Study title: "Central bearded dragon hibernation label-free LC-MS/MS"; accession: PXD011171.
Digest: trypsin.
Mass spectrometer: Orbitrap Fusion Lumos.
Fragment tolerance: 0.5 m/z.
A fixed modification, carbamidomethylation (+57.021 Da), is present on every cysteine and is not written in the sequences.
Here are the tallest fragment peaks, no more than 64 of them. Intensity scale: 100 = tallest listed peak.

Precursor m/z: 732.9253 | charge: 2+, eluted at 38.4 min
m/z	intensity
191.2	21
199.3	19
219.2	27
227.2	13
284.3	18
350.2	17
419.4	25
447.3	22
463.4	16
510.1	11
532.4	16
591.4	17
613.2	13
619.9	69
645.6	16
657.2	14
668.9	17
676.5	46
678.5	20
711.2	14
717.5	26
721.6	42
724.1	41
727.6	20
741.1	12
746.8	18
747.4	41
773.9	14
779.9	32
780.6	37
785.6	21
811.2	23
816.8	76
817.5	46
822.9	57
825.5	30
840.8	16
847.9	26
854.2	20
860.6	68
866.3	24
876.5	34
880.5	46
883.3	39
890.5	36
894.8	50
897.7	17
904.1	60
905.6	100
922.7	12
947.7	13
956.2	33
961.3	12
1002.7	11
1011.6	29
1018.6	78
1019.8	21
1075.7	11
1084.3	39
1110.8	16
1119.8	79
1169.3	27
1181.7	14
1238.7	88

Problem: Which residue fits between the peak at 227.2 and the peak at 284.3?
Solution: That is a gap of 57.1, so it matches glycine (G) (residue mass 57.0).

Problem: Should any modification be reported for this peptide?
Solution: No, nothing to report.

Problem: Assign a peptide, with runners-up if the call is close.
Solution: ILGYISTGKKEGAK
Confidence: confident

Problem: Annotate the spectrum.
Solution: 717.5: y7 | 905.6: y9 | 1018.6: y10 | 510.1: y10 2+ | 1181.7: y11 | 591.4: y11 2+ | 1238.7: y12 | 619.9: y12 2+ | 676.5: y13 2+ | 227.2: b2 | 284.3: b3 | 447.3: b4 | 199.3: a2 | 419.4: a4 | 532.4: y5 or a5 | 724.1: parent-H2O 2+ | 1019.8: y10 isotope

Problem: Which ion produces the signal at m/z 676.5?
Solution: Assignment for m/z 676.5: y13 2+, i.e. the last 13 residues (LGYISTGKKEGAK), charge 2+.

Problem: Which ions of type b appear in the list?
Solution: b2, b3 and b4.

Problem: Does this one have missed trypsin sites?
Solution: Missed after K9 and K10; count 2.

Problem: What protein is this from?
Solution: Aldehyde dehydrogenase, mitochondrial (ALDH2, A0ABM5F359), residues 374 to 387.